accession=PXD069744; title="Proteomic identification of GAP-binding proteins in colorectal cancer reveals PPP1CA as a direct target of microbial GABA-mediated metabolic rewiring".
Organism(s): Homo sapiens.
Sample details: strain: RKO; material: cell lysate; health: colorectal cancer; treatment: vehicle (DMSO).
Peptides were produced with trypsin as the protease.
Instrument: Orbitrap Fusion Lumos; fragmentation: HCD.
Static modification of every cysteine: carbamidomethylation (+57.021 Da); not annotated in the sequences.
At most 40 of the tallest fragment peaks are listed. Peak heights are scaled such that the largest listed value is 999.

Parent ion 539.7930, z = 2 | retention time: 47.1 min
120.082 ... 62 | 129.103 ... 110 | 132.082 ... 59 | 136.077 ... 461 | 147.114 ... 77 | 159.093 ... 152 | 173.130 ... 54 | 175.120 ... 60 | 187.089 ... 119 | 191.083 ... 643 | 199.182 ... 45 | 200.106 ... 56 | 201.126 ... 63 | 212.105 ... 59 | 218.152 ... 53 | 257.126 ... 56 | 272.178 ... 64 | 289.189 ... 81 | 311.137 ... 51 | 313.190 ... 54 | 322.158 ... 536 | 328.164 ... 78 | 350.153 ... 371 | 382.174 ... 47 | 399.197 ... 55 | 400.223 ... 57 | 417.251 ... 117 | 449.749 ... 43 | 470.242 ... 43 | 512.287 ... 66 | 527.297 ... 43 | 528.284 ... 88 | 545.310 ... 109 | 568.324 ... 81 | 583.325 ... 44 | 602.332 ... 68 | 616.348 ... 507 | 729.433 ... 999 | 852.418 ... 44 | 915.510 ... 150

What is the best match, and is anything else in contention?
#1 YWLAQQAAK (0.99)

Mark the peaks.
129.103 is y1-H2O; 136.077 is imm Y; 147.114 is y1; 159.093 is imm W; 200.106 is int(AQ); 201.126 is y2-NH3; 218.152 is y2; 257.126 is int(QQ); 289.189 is y3; 313.190 is int(LAQ); 322.158 is a2; 328.164 is int(AQQ); 350.153 is b2; 400.223 is y4-NH3; 417.251 is y4; 449.749 is y8-NH3++; 528.284 is y5-NH3; 545.310 is y5; 616.348 is y6; 729.433 is y7; 915.510 is y8

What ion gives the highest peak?
The ion observed at m/z 729.433 is y7. It represents the last 7 residues (LAQQAAK), charge 1+.

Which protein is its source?
Large ribosomal subunit protein bL9m (MRPL9, Q9BYD2), residues 250 to 258.